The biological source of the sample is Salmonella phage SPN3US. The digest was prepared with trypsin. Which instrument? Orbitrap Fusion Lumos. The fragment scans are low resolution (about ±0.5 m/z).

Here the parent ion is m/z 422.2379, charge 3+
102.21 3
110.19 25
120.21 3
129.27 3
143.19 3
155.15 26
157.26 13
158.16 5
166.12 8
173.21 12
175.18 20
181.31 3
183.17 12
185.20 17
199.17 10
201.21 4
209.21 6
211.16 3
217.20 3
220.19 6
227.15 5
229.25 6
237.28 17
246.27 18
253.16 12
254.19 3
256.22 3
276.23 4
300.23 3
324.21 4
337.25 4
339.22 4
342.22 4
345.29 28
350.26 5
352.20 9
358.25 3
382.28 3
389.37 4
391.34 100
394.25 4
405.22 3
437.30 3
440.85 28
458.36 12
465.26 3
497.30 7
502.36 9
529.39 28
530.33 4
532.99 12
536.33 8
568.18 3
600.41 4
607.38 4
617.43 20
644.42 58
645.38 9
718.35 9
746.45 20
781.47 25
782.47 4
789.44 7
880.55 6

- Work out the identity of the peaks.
  110.19 is immonium H, 173.21 is y3++ or a2, 175.18 is y1, 183.17 is b2-H2O, 201.21 is b2, 246.27 is y2, 345.29 is y3, 391.34 is y7++, 440.85 is y8++, 458.36 is y4, 497.30 is y9++, 529.39 is y5, 530.33 is y5 isotope, 532.99 is y10++, 644.42 is y6, 645.38 is y6 isotope, 718.35 is b7-H2O, 781.47 is y7, 782.47 is y7 isotope, 789.44 is b8-H2O, 880.55 is y8

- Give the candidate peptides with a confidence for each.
  EAALVHDALVAR, 99%